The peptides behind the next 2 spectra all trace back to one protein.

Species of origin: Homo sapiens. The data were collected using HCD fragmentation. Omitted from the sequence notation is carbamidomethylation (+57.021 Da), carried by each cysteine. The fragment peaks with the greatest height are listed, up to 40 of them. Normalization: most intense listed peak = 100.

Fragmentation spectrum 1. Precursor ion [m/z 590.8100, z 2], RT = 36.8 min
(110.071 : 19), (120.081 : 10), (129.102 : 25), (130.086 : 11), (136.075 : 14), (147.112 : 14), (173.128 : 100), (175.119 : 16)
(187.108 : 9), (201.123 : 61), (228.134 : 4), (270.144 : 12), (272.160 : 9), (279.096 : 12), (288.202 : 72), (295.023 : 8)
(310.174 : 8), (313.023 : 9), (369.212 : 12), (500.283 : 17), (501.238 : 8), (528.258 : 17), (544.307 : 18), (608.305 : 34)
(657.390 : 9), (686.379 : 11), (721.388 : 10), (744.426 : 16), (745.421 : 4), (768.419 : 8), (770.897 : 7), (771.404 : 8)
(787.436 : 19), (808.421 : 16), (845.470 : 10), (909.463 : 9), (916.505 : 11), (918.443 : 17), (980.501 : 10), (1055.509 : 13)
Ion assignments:
- y(1) +K, 147.112
- y(5), 608.305
- y(6) +I, 721.388
- y(7) +S, 808.421
- y(8) +T, 909.463
- y(9) +A, 980.501
- b(2) +SL, 201.123
- b(3) +A, 272.160
- y(1)-H2O, 129.102
- y(1)-NH3, 130.086
- y(5)-CH4SO, 544.307
- y(6)-CH4SO, 657.390
- y(7)-CH4SO, 744.426
- y(8)-CH4SO, 845.470
- y(9)-CH4SO, 916.505
- a(2), 173.128
Possible sequences:
1. SLATSISQM[Oxidation]VK, 90%

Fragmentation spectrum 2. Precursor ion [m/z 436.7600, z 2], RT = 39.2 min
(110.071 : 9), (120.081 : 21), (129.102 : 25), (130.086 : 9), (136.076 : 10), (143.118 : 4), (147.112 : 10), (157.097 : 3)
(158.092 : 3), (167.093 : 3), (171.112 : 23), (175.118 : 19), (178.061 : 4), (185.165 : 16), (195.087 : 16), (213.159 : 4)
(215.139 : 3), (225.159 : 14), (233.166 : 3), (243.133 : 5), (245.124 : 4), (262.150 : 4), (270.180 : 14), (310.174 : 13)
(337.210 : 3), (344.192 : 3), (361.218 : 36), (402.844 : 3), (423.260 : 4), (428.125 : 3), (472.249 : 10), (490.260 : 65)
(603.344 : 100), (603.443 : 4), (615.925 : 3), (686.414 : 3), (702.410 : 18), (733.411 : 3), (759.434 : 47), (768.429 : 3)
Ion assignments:
- y(1) +R, 175.118
- y(2) +S, 262.150
- y(3) +V, 361.218
- y(4) +E, 490.260
- y(5) +L, 603.344
- y(6) +V, 702.410
- y(7) +G, 759.434
- b(2) +LG, 171.112
- b(3) +V, 270.180
- y(1)-NH3, 158.092
- y(2)-NH3, 245.124
- y(3)-NH3, 344.192
- y(4)-H2O, 472.249
- a(2), 143.118
- int. GV-CO, 129.102
- int. GV, 157.097
- int. VL-CO, 185.165
- int. VL, 213.159
- int. LE-CO, 215.139
- int. LE, 243.133
Possible sequences:
1. LGVLEVSR, 99%

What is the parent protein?
Integrin-linked kinase-associated serine/threonine phosphatase 2C (ILKAP, Q9H0C8).

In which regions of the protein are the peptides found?
SLATSISQMVK (61-71), LGVLEVSR (284-291).

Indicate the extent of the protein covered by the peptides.
The peptides include 19 of the 392 residues of the protein (5%).